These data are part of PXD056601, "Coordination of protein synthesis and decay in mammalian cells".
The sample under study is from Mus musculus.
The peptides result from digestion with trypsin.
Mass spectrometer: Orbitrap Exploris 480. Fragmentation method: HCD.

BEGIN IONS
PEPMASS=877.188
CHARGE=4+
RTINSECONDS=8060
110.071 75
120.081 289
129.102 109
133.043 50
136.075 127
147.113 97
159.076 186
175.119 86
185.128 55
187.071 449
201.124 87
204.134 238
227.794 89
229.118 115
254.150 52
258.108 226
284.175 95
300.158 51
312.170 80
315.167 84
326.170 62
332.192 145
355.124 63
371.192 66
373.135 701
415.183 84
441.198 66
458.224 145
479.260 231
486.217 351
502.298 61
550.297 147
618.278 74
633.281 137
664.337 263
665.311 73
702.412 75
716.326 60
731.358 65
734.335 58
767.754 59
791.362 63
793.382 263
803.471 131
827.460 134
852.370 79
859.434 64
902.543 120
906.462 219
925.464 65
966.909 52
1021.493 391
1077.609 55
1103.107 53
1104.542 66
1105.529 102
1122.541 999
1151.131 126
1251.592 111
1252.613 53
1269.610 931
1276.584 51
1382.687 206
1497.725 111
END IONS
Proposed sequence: TEPAMLMAPDKAESC[+57.0215]QGDLSTLASVVTSLANLGK 60%
Observed mass: 3504.723 Da
Annotation: 147.11 [y1] | 204.13 [y2] | 502.30 [y5] | 702.41 [y7] | 966.91 [b18 2+] | 129.10 [y1-H2O] | 300.16 [a3] | 133.04 [imm C(cam)]
Probable co-eluting peptide: DAADLFTDLENAFQGK (2+), giving 187.07 [b2] | 258.11 [b3] | 332.19 [y3] | 373.14 [b4] | 479.26 [y4] | 486.22 [b5] | 550.30 [y5] | 664.34 [y6] | 734.34 [b7] | 793.38 [y7] | 906.46 [y8] | 1021.49 [y9] | 1122.54 [y10] | 1269.61 [y11] | 1382.69 [y12] | 1497.73 [y13]